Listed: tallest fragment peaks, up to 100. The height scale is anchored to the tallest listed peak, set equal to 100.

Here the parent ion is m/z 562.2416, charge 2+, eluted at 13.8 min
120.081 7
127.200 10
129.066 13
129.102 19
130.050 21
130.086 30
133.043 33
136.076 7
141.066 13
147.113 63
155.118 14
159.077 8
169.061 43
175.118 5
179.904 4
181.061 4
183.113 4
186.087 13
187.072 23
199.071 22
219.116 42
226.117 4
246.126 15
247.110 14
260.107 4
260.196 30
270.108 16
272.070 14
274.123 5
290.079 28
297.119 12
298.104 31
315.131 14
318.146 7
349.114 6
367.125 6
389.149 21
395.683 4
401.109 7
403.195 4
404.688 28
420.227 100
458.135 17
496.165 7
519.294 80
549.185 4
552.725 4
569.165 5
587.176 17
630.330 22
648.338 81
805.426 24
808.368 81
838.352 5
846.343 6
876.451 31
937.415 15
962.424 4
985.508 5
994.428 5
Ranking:
1. EGEC[+57.0215]EVC[+57.0215]IK - confident, 99%
Error: +0.1 ppm | Intensity explained: 69% | Species: Stylophora pistillata | Residues the ladder does not order: none
Labelled peaks: y1-H2O 129.102, y1-NH3 130.086, immonium C(cam) 133.043, y1 147.113, a2 159.077, b2-H2O 169.061, b2 187.072, internal-C[+57.0215]I-CO 246.126, internal-VC[+57.0215] 260.107, y2 260.196, internal-EC[+57.0215]-H2O 272.070, internal-C[+57.0215]I 274.123, internal-EC[+57.0215] 290.079, b3-H2O 298.104, internal-C[+57.0215]EV 389.149, y6-H2O++ 395.683, y6++ 404.688, y3 420.227, b4-H2O 458.135, y4 519.294, b5-H2O 587.176, y5-H2O 630.330, y5 648.338, y6 808.368, y7 937.415, y8 994.428

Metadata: Digestion protease: trypsin. For these spectra the fragmentation method was HCD.